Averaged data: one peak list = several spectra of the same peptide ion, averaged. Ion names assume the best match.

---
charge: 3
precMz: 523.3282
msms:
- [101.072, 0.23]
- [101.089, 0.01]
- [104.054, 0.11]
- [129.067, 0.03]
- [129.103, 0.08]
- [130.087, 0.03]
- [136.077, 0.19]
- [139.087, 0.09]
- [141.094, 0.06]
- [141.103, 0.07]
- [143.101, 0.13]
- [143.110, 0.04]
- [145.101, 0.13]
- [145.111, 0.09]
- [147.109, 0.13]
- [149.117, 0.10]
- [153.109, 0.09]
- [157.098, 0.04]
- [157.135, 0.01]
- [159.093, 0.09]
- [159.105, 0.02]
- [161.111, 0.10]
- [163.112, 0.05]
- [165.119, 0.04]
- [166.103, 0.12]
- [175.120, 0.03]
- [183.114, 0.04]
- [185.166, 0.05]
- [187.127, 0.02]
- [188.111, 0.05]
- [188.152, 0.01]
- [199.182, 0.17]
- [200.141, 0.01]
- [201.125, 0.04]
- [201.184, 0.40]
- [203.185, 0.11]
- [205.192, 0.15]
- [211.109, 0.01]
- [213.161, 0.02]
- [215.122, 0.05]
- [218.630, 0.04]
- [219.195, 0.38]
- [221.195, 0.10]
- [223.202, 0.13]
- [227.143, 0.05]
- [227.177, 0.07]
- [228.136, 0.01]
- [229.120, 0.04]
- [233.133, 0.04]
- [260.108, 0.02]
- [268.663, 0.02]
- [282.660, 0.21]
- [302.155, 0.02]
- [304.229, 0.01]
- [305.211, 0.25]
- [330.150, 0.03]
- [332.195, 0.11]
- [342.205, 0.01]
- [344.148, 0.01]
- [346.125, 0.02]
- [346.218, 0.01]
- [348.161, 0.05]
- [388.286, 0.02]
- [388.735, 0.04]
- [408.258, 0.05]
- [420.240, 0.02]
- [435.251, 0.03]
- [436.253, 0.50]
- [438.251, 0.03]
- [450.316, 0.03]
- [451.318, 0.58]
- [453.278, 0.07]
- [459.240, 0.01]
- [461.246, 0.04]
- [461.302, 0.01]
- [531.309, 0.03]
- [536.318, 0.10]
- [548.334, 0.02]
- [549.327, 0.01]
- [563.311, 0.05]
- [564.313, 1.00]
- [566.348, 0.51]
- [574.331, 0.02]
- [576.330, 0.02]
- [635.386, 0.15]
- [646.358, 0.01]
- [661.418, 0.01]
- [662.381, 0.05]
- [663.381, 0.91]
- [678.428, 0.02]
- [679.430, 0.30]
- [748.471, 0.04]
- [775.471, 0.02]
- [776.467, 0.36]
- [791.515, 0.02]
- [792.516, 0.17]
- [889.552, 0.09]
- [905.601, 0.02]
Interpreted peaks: 451.318 = y(1) +K[+304.2054] | 566.348 = y(2) +D | 679.430 = y(3) +L | 792.516 = y(4) +L | 905.601 = y(5) +I | 436.253 = b(1) +[+304.2054]-M | 564.313 = b(2) +Q | 663.381 = b(3) +V | 776.467 = b(4) +I | 889.552 = b(5) +L | 548.334 = y(2)-H2O | 661.418 = y(3)-H2O | 646.358 = b(3)-NH3 | 408.258 = a(1) | 536.318 = a(2) | 635.386 = a(3) | 748.471 = a(4) | 185.166 = internal VI-CO | 199.182 = internal IL-CO | 200.141 = internal QV-CO | 201.125 = internal LD-CO | 213.161 = internal VI | 227.177 = internal IL | 228.136 = internal QV | 229.120 = internal LD | 342.205 = internal LLD | 101.072 = Imm-Q | 104.054 = Imm-M | 305.211 = tag ion
Sequences that fit: {"[+304.2054]-MQVILLDK[+304.2054]": 0.99}
Elemental formula: C57[13C]14H126N16[15N]2O18S
Share of listed intensity explained: 57%
Source protein: Large ribosomal subunit protein bL9 (rplI, P0A7R1)
Location: 1-8
Species: Escherichia coli

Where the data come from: The sample comes from Escherichia coli. Fragmentation type: HCD.